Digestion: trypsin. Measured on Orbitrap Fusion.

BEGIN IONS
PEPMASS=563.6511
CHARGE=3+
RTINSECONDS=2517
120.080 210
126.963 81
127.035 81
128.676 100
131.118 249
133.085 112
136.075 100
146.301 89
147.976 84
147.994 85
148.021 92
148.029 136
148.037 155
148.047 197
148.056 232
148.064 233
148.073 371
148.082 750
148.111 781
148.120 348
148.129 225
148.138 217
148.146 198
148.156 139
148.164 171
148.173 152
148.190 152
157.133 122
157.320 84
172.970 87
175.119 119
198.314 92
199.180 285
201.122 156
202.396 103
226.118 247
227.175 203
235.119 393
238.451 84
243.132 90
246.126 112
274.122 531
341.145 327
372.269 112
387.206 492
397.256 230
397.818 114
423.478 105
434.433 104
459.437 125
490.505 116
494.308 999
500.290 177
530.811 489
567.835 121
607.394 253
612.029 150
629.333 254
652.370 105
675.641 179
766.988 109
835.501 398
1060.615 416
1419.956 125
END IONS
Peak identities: 397.256 is y3 +HLK, 494.308 is y4 +P, 607.394 is y5 +L, 835.501 is y7 +DL, 1060.615 is y9 +PQ, 530.811 is y9^2, 274.122 is b2 +LC(cam), 387.206 is b3 +L, 500.290 is b4 +L, 629.333 is b5 +E, 246.126 is a2, 341.145 is internal PQD
Call: LC(cam)LLEPQDLLPHLK (confidence 99%)
Intensity explained: 34%
Bond coverage: 8 of 13
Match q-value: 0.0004